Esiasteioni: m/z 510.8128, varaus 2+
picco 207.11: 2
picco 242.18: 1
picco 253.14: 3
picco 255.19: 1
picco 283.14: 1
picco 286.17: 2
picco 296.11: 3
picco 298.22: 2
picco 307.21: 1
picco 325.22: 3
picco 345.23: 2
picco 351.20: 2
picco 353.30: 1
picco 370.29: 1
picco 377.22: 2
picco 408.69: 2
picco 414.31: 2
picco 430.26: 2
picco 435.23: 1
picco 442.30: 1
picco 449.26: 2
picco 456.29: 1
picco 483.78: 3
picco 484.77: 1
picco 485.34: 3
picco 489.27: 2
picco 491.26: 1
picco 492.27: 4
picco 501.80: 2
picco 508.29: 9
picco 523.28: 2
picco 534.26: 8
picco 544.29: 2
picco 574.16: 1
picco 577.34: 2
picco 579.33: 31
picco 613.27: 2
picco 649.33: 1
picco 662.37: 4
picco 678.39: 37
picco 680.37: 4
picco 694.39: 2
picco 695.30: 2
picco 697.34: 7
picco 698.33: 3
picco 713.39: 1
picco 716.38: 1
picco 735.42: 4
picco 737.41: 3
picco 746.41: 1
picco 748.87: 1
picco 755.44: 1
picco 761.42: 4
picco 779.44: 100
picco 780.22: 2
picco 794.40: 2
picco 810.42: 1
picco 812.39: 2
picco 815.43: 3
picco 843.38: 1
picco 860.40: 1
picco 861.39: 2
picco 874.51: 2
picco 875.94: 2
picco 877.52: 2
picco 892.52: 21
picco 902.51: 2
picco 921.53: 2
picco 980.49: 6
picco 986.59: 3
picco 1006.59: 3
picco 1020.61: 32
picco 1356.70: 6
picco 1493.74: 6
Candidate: KITVAYGLR
Assignment confidence: 0.99
PTMs: none; Molecular formula: C47H81N13O12; Precursor mass error: -1.7 ppm; Matched intensity: 64%; Neutral mass: 1019.611 Da; Order taken from the database: G7-R9
Peak identities: b2 (242.18); b3-18 (325.22); y3 (345.23); a4 (414.31); internal-TVAY (435.23); b4 (442.30); y4-17 (491.26); precursor-18^2 (501.80); y4 (508.29); y5 (579.33); y6 (678.39); y7-18 (761.42); y7 (779.44); y8-18 (874.51); y8 (892.52); precursor (1020.61)

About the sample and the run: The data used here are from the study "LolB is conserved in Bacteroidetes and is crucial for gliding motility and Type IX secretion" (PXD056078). The sample comes from Flavobacterium johnsoniae. Proteins were cut into peptides with trypsin. What were the spectra measured on? timsTOF Pro.